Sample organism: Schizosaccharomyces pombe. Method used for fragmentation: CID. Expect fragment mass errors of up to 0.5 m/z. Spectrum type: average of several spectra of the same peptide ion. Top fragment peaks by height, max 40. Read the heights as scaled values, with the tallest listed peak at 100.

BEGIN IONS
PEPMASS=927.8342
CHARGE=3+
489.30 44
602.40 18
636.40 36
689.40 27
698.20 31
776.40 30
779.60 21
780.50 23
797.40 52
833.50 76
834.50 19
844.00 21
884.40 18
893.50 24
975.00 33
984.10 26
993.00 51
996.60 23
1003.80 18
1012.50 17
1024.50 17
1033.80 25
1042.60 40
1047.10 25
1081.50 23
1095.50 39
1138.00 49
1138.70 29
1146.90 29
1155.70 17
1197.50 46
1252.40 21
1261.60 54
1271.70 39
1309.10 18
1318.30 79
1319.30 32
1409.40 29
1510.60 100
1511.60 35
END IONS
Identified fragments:
489.30,y4
602.40,y5
689.40,y6
776.40,y7
833.50,y8
1271.70,y12
636.40,y12 2+
844.00,y16 2+
893.50,y17 2+
993.00,y19 2+
1042.60,y20 2+
1155.70,y22 2+
698.20,b6
797.40,b7
996.60,b9
1095.50,b10
1510.60,b14
975.00,b18 2+
1003.80,b19 2+
1047.10,b20 2+
1197.50,b23 2+
1261.60,b24 2+
1318.30,b25 2+
884.40,y17-H2O 2+
984.10,y19-H2O 2+
1033.80,y20-H2O 2+
1081.50,b21-H2O 2+
1138.00,b22-H2O 2+
1309.10,b25-H2O 2+
1146.90,y22-H2O 2+ or b22 2+
834.50,y8 13C
1511.60,b14 13C
Peptide candidates:
- NDLELLVQAVQDATPELVGSSLTQLK 99%
PTMs: none
Elemental formula: C121H205N31O43
Matched intensity: 86%
Cleavages seen: 14 of 25
From protein: 26S proteasome regulatory subunit rpn1 (rpn1, P87048)
Organism: Schizosaccharomyces pombe
Residues whose order the peaks leave open: N1-E4, Q8-A9, Q11-T14, P15-V18